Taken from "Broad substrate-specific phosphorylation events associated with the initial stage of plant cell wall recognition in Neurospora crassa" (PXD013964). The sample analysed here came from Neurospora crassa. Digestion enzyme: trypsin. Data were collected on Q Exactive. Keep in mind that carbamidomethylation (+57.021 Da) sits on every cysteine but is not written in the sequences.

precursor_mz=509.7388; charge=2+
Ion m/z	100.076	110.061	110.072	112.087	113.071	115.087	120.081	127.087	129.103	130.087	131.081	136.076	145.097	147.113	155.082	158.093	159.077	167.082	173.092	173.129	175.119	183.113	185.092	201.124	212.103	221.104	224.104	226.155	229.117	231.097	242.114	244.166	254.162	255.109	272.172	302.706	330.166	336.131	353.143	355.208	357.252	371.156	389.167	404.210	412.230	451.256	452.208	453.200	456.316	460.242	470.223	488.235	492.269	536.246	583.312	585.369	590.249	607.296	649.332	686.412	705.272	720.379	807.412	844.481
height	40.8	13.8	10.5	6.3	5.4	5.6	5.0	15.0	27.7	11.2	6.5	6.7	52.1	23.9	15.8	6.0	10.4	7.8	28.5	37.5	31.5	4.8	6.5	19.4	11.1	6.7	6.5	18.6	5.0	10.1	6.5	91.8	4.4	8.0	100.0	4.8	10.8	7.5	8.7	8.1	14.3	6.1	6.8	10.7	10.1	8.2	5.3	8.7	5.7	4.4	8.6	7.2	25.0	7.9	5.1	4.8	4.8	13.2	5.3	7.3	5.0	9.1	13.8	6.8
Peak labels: {"175.119": "y(1) +R", "272.172": "y(2) +P", "590.249": "y(4) +HT[Phospho]", "705.272": "y(5) +D", "353.143": "y(5)++", "453.200": "y(7)++ +SI", "201.124": "b(2) +IS", "158.093": "y(1)-NH3", "254.162": "y(2)-H2O", "355.208": "y(3)-H3PO4", "492.269": "y(4)-H3PO4", "607.296": "y(5)-H3PO4", "720.379": "y(6)-H3PO4", "807.412": "y(7)-H3PO4", "404.210": "y(7)-H3PO4++", "183.113": "b(2)-H2O", "649.332": "b(6)-H3PO4", "173.129": "a(2)", "110.072": "immonium H", "112.087": "immonium R-NH3"}
First choice: ISIDHT[Phospho]PR - almost certain, 99%
PTMs: phosphorylation on T6
Calculated mass: 1017.4645 Da
Precursor error: -1.4 ppm
Explained intensity: 37%
Backbone bonds with an ion: 6 of 7
Source protein: UDP-galactose transporter Gms1 (NCU09792, Q7S601)
Organism: Neurospora crassa
Neutral mass: 1017.463 Da
Order taken from the database: H5-T6